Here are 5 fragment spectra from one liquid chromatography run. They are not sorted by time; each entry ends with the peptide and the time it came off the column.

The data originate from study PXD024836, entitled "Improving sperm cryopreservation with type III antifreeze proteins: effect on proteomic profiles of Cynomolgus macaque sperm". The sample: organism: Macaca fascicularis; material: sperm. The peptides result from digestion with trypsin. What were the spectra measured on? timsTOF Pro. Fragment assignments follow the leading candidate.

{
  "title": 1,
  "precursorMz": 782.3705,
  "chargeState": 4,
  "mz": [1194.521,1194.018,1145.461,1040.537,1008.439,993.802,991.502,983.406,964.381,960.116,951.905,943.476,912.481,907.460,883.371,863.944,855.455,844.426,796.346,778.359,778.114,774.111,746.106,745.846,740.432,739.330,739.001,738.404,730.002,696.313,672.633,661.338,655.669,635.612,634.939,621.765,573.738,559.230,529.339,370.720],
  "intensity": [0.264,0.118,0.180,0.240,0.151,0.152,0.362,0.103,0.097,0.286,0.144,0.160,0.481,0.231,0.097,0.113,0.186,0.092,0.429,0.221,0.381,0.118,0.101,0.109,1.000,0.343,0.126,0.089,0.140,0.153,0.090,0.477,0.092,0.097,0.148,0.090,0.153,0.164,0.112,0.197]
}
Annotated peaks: 529.339 (y4+), 740.432 (y6+ +PN), 370.720 (y6++), 855.455 (y7+ +D), 912.481 (y8+ +G), 1040.537 (y9+ +Q), 863.944 (y15++), 907.460 (y16++ +S), 991.502 (y18++ +PA), 661.338 (y18+++), 960.116 (y25+++), 993.802 (y26+++ +T), 1145.461 (b9+), 621.765 (b10++ +P), 883.371 (b15++), 951.905 (b16++ +H), 634.939 (b16+++), 1008.439 (b17++ +L), 672.633 (b17+++), 696.313 (b18+++ +A), 739.001 (b19+++ +Q), 1194.018 (b21++ +GD), 796.346 (b21+++), 964.381 (b8-H2O+), 778.114 (prec-NH3++++), 778.359 (prec-NH3++++ isotope), 1194.521 (b21++ isotope)
Sequence: FTSTC[Carbamidomethyl]HFTYPASHDLHLAQGDPNQLLR
Reliability: high, 99%
Runners-up: none
Recorded at 42.1 min

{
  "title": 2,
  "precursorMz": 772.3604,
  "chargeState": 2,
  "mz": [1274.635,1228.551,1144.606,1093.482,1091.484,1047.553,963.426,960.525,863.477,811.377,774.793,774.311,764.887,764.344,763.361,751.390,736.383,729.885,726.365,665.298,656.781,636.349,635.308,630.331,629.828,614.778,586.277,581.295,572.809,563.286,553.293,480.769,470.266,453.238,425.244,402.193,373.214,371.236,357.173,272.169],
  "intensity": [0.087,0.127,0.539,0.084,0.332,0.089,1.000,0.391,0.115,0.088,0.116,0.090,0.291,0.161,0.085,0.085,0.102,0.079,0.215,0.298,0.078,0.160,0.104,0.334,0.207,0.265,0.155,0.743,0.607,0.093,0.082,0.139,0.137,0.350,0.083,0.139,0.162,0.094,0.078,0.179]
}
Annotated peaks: 272.169 (y2+ +PR), 373.214 (y3+ +T), 635.308 (y5+ +FD), 963.426 (y8+ +PAC[Carbamidomethyl]), 1091.484 (y9+ +Q), 1228.551 (y10+ +H), 614.778 (y10++), 665.298 (y11++ +T), 453.238 (b4+), 581.295 (b5+ +Q), 656.781 (y11-NH3++), 563.286 (b5-H2O+), 425.244 (a4+), 763.361 (prec-H2O++)
Sequence: TLTHQPAC[Carbamidomethyl]FDTPR
Reliability: high, 99%
Runners-up: none
Recorded at 12.9 min

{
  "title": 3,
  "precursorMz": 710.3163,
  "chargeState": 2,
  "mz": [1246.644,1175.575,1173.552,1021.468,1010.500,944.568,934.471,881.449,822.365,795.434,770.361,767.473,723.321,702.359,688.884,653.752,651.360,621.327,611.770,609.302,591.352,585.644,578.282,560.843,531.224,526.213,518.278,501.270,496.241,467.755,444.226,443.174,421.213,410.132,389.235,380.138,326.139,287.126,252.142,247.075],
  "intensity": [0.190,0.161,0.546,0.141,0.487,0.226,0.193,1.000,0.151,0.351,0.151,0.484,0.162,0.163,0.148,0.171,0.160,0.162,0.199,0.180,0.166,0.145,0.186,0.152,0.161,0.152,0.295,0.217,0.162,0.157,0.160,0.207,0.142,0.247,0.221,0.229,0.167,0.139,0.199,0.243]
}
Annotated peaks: 389.235 (y3+ +LEK), 518.278 (y4+ +E), 881.449 (y7+ +SYL), 1010.500 (y8+ +E), 1173.552 (y9+ +Y), 410.132 (b3+ +MDY), 380.138 (internal YES)
Sequence: MDYESYLELEK
Reliability: high, 99%
Runners-up: none
Recorded at 47.7 min

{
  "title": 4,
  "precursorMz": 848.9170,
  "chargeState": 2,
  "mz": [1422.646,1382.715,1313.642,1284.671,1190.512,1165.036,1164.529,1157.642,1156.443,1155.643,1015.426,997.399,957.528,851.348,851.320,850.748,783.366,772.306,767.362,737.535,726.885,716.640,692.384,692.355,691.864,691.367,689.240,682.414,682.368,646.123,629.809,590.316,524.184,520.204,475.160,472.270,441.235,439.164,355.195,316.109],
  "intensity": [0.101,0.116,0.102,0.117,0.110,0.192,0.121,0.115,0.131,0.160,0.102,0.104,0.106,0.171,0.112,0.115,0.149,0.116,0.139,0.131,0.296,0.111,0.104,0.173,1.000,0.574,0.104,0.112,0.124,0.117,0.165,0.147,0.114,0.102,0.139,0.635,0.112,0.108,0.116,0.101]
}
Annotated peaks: 472.270 (y4+), 682.414 (y6+ +PI), 957.528 (y8+ +QF), 1155.643 (y10+ +PT), 1284.671 (y11+ +E), 691.367 (y12++ +P), 726.885 (y13++ +A), 316.109 (b3+ +DEA), 1015.426 (b9+), 682.368 (y12-H2O++), 524.184 (b5-H2O+), 851.348 (b8-NH3+), 997.399 (b9-H2O+)
Sequence: DEAPEPTQFPIPEVK
Reliability: high, 99%
Runners-up: none
Recorded at 51.2 min

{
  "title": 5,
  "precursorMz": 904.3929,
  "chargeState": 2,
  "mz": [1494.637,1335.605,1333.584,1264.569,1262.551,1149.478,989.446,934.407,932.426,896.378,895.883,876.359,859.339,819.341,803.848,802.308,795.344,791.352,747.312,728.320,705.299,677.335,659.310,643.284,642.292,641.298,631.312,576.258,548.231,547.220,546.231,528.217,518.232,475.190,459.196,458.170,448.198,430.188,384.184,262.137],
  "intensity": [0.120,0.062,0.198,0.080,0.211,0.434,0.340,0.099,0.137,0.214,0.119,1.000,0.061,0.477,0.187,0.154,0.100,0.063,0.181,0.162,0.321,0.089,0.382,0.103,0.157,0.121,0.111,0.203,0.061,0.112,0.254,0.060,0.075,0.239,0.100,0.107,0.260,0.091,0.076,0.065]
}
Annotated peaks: 262.137 (y2+ +DK), 448.198 (y4+ +GE), 576.258 (y5+ +Q), 705.299 (y6+ +E), 876.359 (y8+ +GN), 1149.478 (y10+ +C[Carbamidomethyl]I), 1262.551 (y11+ +L), 1333.584 (y12+ +A), 747.312 (y13++ +C[Carbamidomethyl]), 803.848 (y14++ +L), 475.190 (b4+), 546.231 (b5+ +A), 659.310 (b6+ +L), 819.341 (b7+ +C[Carbamidomethyl]), 932.426 (b8+ +I), 989.446 (b9+ +G), 430.188 (y4-H2O+), 859.339 (y8-NH3+), 795.344 (y14-NH3++), 458.170 (b4-NH3+), 528.217 (b5-H2O+), 641.298 (b6-H2O+), 642.292 (b6-NH3+), 802.308 (b7-NH3+), 518.232 (a5+), 631.312 (a6+), 895.883 (prec-NH3++), 459.196 (internal NLC[Carbamidomethyl]A), 896.378 (prec-NH3++ isotope)
Sequence: SNLC[Carbamidomethyl]ALC[Carbamidomethyl]IGNEQGEDK
Reliability: high, 99%
Runners-up: none
Recorded at 28.7 min